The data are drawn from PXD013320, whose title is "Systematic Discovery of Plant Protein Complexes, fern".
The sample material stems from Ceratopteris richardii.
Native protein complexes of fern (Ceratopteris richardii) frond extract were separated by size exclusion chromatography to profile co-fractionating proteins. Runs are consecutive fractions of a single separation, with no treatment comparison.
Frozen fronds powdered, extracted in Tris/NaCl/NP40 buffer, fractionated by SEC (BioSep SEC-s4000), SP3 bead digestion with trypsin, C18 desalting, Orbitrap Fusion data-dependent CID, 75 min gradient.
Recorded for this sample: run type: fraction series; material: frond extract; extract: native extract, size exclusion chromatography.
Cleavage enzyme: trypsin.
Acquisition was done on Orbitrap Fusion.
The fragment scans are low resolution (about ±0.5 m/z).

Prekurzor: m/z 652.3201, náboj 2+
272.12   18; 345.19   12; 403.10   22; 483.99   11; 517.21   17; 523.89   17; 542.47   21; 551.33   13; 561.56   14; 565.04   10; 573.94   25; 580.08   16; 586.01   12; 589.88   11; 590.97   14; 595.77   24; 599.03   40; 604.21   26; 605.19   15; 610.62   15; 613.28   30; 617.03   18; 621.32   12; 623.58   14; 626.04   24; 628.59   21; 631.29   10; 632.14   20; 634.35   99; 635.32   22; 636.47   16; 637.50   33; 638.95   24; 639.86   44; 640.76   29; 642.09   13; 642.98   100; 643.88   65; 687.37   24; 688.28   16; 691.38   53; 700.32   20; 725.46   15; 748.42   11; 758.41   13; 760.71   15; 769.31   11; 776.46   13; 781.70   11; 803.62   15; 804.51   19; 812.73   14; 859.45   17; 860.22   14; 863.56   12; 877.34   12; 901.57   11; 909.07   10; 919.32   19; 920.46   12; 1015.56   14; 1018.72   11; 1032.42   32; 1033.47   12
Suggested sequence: GVEVDLSSNMPR, probability 99%
PTMs: none | Chemical formula: C53H90N16O20S | Theoretical neutral mass: 1302.6238 Da | Error: +1.4 ppm | Share of listed intensity explained: 28% | Bonds covered: 7 of 11 | From protein: Red chlorophyll catabolite reductase (KP509_37G055000, A0A8T2Q886) | Taxon: Ceratopteris richardii | Precursor neutral mass: 1302.626 Da | Order not shown by the fragments: G1-V4, P11-R12
Fragment ions:
272.12   18 (y2); 345.19   12 (n/a); 403.10   22 (y3); 483.99   11 (n/a); 517.21   17 (y4); 523.89   17 (n/a); 542.47   21 (n/a); 551.33   13 (n/a); 561.56   14 (n/a); 565.04   10 (n/a); 573.94   25 (n/a); 580.08   16 (n/a); 586.01   12 (n/a); 589.88   11 (n/a); 590.97   14 (n/a); 595.77   24 (n/a); 599.03   40 (n/a); 604.21   26 (y5); 605.19   15 (n/a); 610.62   15 (n/a); 613.28   30 (b6); 617.03   18 (n/a); 621.32   12 (n/a); 623.58   14 (n/a); 626.04   24 (n/a); 628.59   21 (n/a); 631.29   10 (n/a); 632.14   20 (n/a); 634.35   99 (n/a); 635.32   22 (n/a); 636.47   16 (n/a); 637.50   33 (n/a); 638.95   24 (n/a); 639.86   44 (n/a); 640.76   29 (n/a); 642.09   13 (n/a); 642.98   100 (precursor-H2O^2+); 643.88   65 (n/a); 687.37   24 (n/a); 688.28   16 (n/a); 691.38   53 (y6); 700.32   20 (b7); 725.46   15 (n/a); 748.42   11 (n/a); 758.41   13 (n/a); 760.71   15 (n/a); 769.31   11 (b8-H2O); 776.46   13 (n/a); 781.70   11 (n/a); 803.62   15 (n/a); 804.51   19 (y7); 812.73   14 (n/a); 859.45   17 (n/a); 860.22   14 (n/a); 863.56   12 (n/a); 877.34   12 (n/a); 901.57   11 (n/a); 909.07   10 (n/a); 919.32   19 (y8); 920.46   12 (y8 isotope); 1015.56   14 (n/a); 1018.72   11 (n/a); 1032.42   32 (b10); 1033.47   12 (b10 isotope)